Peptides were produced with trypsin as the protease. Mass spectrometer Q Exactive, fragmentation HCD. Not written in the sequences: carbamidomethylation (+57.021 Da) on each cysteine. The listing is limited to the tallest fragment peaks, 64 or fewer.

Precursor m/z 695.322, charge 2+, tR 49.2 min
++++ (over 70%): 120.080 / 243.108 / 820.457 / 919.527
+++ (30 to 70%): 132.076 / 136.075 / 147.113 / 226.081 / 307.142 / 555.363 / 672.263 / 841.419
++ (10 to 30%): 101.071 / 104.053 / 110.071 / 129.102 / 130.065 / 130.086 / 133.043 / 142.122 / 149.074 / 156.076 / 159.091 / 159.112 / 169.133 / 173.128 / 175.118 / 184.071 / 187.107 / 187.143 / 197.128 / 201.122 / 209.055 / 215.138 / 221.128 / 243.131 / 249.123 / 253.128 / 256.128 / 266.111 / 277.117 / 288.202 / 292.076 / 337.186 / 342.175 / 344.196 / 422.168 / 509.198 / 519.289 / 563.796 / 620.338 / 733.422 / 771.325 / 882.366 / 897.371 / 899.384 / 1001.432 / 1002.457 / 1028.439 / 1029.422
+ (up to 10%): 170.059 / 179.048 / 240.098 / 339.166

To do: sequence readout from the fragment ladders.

A neutral mass of 1388.629 Da follows from the precursor at m/z 695.322 with charge 2+.

y series read C-terminus first; origin at water plus a proton (19.018):
y1 147.113: +128.095 = K
y2 307.142: +160.029 = C(+57.02)
y3 422.168: +115.026 = D
y4 509.198: +87.030 = S
y5 672.263: +163.065 = Y
y6 771.325: +99.062 = V
y7 899.384: +128.059 = Q
y8 1028.439: +129.055 = E
Delta (MH+ - last y): 361.20 = unidentified residues

Result: [361.20]EQVYSDCK, incomplete where a mass is shown.

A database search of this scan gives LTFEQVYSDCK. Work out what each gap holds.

The gap of 361.20 is LTF, calculated 361.200.
The whole peptide comes to 1388.628 Da, against 1388.629 measured.

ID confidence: 0.99
Ion assignments:
  120.080 immonium F
  672.263 y5
  307.142 y2
  136.075 immonium Y
  147.113 y1
  187.143 a2
  129.102 y1-H2O
  509.198 y4
  215.138 b2
  133.043 immonium C(cam)
  197.128 b2-H2O
  771.325 y6
  101.071 immonium Q
  899.384 y7
  130.086 y1-NH3
  344.196 b3-H2O
  1028.439 y8
  882.366 y7-NH3
  422.168 y3